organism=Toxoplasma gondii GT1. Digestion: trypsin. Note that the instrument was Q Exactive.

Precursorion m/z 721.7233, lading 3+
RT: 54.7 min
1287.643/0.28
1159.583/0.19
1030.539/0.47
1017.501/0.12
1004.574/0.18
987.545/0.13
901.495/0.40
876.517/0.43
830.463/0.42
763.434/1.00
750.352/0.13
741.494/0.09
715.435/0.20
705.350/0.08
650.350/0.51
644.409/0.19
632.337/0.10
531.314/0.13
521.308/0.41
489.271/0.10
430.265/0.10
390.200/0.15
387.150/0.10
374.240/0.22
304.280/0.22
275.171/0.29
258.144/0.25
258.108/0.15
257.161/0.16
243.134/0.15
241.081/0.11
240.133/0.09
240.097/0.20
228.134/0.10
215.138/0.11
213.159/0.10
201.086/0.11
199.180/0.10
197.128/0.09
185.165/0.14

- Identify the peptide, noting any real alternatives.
  1. KSTLTLADAEEQILEFVQK, probability 99%

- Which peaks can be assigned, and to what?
  y2	275.171
y3	374.240
y4	521.308
y5	650.350
y6	763.434
y7	876.517
y8	1004.574
b4	430.265
b5	531.314
b7	715.435
b8	830.463
b9	901.495
b10	1030.539
b11	1159.583
b12	1287.643
y2-H2O	257.161
y2-NH3	258.144
y5-H2O	632.337
y8-NH3	987.545
internal-TL-H2O	197.128
internal-AE	201.086
internal-TL	215.138
internal-VQ	228.134
internal-EQ-H2O	240.097
internal-LE	243.134
internal-EQ	258.108
internal-EEQ	387.150
internal-LEF	390.200
internal-LEFV	489.271

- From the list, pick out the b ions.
  b4, b5, b7, b8, b9, b10, b11 and b12.